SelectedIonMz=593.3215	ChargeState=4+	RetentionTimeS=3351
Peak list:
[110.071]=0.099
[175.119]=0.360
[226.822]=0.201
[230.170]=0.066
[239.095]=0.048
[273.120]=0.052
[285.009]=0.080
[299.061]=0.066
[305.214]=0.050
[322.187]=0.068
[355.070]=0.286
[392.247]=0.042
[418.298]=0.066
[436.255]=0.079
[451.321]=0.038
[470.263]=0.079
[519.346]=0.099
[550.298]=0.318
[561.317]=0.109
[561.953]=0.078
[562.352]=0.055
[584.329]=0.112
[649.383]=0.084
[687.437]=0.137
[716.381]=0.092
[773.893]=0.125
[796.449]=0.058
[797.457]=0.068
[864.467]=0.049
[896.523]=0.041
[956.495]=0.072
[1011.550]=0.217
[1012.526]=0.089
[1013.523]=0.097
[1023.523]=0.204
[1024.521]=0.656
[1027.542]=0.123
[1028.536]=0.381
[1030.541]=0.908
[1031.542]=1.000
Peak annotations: 175.119 y1, 716.381 y9++, 773.893 y10++, 561.953 y11+++, 418.298 b1, 519.346 b2, 687.437 b4, 470.263 b6++, 110.071 H immonium, 305.214 cleaved tag
What it could be:
#1 [TMTpro]-ITPAHDFNDYEVGK[TMTpro]R: highly likely, 90%
Precursor mass error: -2.4 ppm
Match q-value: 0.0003
Residues whose order the peaks leave open: P3-A4, F7-K14

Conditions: Proteins were cut into peptides with trypsin. Source instrument: Orbitrap Fusion Lumos.